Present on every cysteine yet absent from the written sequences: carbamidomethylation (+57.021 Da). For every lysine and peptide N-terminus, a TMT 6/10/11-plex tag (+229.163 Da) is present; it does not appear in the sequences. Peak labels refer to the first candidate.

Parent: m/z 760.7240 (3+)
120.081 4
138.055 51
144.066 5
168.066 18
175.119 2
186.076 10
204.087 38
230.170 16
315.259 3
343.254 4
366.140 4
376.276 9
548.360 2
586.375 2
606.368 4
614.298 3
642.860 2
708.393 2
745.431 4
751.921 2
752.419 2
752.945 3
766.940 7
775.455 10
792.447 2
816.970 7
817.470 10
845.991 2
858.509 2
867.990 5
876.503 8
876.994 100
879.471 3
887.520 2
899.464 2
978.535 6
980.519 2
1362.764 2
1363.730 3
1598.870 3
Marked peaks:
138.06  HexNAc fragment
144.07  HexNAc fragment
168.07  HexNAc-2H2O
186.08  HexNAc-H2O
204.09  HexNAc
230.17  whole tag
315.26  a1
343.25  b1
366.14  HexHexNAc
606.37  y3
775.46  Y0^2
792.45  y4
876.99  Y1^2
879.47  y5
978.54  Y2^2
980.52  y6
Possible peptides: {"LN[Glycan:HexNAc2Hex2]LTSWKET": "90%"}
Modified residues: an N-glycan of composition HexNAc2Hex2 on N2; Elemental formula: C93[13C]8H164N16[15N]2O40; Theoretical neutral mass: 2279.1561 Da; Share of listed intensity explained: 75%; Bond coverage: 5 of 8; Measured neutral mass: 2279.150 Da

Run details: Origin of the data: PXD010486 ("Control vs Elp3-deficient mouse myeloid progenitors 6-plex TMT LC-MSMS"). The sample derives from Mus musculus. Sample details: material: bone marrow myeloid progenitor cells (Lineage- Sca1- Kit+); genotypes mixed: control (Elp3 floxed) and Elp3-deficient (Elp3 floxed vav-iCre), 3 each. Proteolytic enzyme: trypsin. The instrument in this experiment was Q Exactive.